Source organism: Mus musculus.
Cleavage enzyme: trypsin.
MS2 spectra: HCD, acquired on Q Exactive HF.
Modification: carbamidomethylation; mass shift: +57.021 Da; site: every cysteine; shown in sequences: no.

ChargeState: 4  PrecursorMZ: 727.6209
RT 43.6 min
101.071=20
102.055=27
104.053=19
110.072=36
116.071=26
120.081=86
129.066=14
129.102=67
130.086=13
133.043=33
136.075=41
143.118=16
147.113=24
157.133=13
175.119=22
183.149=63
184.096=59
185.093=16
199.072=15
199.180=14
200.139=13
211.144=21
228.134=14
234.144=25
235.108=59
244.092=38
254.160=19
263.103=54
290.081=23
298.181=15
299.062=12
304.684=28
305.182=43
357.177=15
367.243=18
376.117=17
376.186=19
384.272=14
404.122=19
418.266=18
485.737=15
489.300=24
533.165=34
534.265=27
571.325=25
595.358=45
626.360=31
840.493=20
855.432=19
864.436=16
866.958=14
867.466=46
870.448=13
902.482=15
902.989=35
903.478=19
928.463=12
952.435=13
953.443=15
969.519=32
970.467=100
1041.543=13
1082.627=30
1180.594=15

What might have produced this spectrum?
RPLK(+100.02)MEDPICENEILETLHAIASK (99%)

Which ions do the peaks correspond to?
- 147.11: y1 +K
- 234.14: y2 +S
- 305.18: y3 +A
- 418.27: y4 +I
- 489.30: y5 +A
- 626.36: y6 +H
- 840.49: y8 +TL
- 1082.63: y10 +LE
- 864.44: y15++
- 254.16: b2 +RP
- 367.24: b3 +L
- 595.36: b4 +K(+100.02)
- 298.18: b4++
- 855.43: b6 +ME
- 970.47: b7 +D
- 485.74: b7++
- 534.27: b8++ +P
- 1180.59: b9 +I
- 129.10: y1-H2O
- 130.09: y1-NH3
- 304.68: y6-H2O++
- 175.12: b3-H2O++
- 953.44: b7-NH3
- 357.18: internal NEI
- 376.12: internal MED
- 404.12: internal CEN
- 533.17: internal CENE
- 102.06: E immonium
- 104.05: M immonium
- 110.07: H immonium
- 133.04: C(cam) immonium